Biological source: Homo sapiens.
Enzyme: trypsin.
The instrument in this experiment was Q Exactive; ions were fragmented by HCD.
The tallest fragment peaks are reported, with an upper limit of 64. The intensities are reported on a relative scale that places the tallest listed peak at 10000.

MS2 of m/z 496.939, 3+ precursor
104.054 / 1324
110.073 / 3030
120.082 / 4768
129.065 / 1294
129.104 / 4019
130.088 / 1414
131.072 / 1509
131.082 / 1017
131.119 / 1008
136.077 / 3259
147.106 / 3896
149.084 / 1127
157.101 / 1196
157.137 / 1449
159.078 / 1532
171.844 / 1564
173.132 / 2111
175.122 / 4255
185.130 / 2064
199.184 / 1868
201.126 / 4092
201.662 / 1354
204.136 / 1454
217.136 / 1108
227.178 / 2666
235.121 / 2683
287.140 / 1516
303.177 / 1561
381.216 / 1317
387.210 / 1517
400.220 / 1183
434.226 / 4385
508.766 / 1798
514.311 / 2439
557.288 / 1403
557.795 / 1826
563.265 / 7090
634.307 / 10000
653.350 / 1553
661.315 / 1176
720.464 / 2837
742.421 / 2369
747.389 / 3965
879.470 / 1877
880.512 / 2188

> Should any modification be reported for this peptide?
No, none.

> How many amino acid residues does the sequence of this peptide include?
14 residues long.

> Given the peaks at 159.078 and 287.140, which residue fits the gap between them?
The difference is 128.062, which corresponds to glutamine (Q), residue mass 128.059.

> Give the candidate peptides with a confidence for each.
SAQILASALAEMQR
Probability correct: 99%
Other candidates: none

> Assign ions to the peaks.
104.054 imm. M; 131.082 a2; 159.078 b2; 175.122 y1; 287.140 b3; 303.177 y2; 400.220 b4; 434.226 y3; 563.265 y4; 634.307 y5; 653.350 b7-H2O; 742.421 b8; 747.389 y6

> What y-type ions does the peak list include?
y1, y2, y3, y4, y5 and y6.

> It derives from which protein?
Matrix metalloproteinase-15 (MMP15, P51511), residues 75 to 88.

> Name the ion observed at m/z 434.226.
m/z 434.226, ion y3, the last 3 residues (MQR), charge 1+.